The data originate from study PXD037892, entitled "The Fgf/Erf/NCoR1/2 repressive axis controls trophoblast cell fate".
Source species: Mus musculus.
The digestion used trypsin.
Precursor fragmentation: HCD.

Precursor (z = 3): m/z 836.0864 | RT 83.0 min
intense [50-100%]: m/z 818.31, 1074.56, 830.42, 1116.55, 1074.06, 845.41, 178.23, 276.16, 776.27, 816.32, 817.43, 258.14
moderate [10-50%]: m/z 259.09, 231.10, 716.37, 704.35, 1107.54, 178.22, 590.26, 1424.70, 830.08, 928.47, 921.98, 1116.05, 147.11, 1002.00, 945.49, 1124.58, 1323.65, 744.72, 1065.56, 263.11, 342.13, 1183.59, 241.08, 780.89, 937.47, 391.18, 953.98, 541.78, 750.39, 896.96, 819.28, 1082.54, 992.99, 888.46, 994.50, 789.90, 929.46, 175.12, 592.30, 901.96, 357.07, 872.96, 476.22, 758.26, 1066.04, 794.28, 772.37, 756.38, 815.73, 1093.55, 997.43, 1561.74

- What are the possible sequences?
  EETPGQRPVVTETHQLAELN[+0.9840]EK, 99%

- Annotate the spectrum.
  1074.56 y19^2+ isotope; 830.42 p-NH3^3+; 1116.55 b20^2+ isotope; 1074.06 y19^2+; 845.41 b15^2+; 276.16 y2; 817.43 y7; 258.14 y2-H2O; 259.09 b2; 231.10 a2; 716.37 y19^3+; 704.35 y6; 1107.54 b20-NH3^2+; 1424.70 b13; 830.08 p-H2O^3+; 928.47 y8-NH3; 1116.05 b20^2+; 147.11 y1; 1002.00 b18^2+; 945.49 y8; 1124.58 y20^2+; 1323.65 b12; 1065.56 y19-NH3^2+; 342.13 b3-H2O; 1183.59 y10; 241.08 b2-H2O; 937.47 b17^2+; 391.18 y3; 541.78 y9^2+; 1082.54 y9; 992.99 b18-H2O^2+; 994.50 b9; 592.30 y10^2+; 901.96 b16^2+; 772.37 b14-H2O^2+; 1093.55 b10; 1561.74 b14